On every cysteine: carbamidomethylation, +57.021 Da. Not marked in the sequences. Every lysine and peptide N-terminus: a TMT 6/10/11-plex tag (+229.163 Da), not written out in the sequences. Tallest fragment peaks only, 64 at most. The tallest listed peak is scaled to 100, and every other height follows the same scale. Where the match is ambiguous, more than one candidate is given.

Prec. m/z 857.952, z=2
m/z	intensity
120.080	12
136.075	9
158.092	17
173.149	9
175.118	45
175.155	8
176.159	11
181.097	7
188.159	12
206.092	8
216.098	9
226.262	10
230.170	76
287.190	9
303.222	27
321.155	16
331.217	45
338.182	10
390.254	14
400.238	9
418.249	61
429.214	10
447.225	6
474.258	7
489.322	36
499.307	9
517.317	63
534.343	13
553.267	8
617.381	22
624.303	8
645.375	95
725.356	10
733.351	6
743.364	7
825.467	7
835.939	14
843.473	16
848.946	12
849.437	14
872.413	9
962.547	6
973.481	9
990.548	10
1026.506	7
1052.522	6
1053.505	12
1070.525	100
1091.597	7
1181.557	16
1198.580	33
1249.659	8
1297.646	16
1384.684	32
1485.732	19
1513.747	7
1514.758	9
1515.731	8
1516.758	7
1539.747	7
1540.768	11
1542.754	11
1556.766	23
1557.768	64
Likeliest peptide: TSVQPTFTASQYR
Estimated confidence: 0.99
Intensity explained: 75%
Bonds covered: 12 of 12
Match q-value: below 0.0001
Source protein: E3 ubiquitin-protein ligase UBR4 (UBR4, Q5T4S7)
Position in protein: 3845-3857
Species: Homo sapiens
Order not shown by the fragments: none
Annotated peaks: y1 at 175.118, y2 at 338.182, y4 at 553.267, y5 at 624.303, y6 at 725.356, y8 at 973.481, y9 at 1070.525, y10 at 1198.580, y11 at 1297.646, y12 at 1384.684, b1 at 331.217, b2 at 418.249, b3 at 517.317, b4 at 645.375, b6 at 843.473, b7 at 990.548, b8 at 1091.597, b10 at 1249.659, b12 at 1540.768, y1-17 at 158.092, y2-17 at 321.155, y9-18 at 1052.522, y9-17 at 1053.505, y10-17 at 1181.557, b2-18 at 400.238, b3-18 at 499.307, b6-18 at 825.467, a1 at 303.222, a2 at 390.254, a3 at 489.322, a4 at 617.381, a7 at 962.547, precursor-18^2 at 848.946, precursor-17^2 at 849.437, int. SQ at 216.098, int. PTFT at 447.225, imm F at 120.080, imm Y at 136.075, cleaved tag at 230.170

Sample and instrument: Organism(s): Homo sapiens. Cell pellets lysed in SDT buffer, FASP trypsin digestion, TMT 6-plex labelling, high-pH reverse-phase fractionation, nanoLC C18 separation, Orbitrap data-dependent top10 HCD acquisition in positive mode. Sample details: strain: SaOS-2; material: osteosarcoma cells; tmt mix: MST4 overexpression and empty vector control, three replicates each. Cleavage enzyme: trypsin. Which instrument and fragmentation? Orbitrap Fusion and HCD.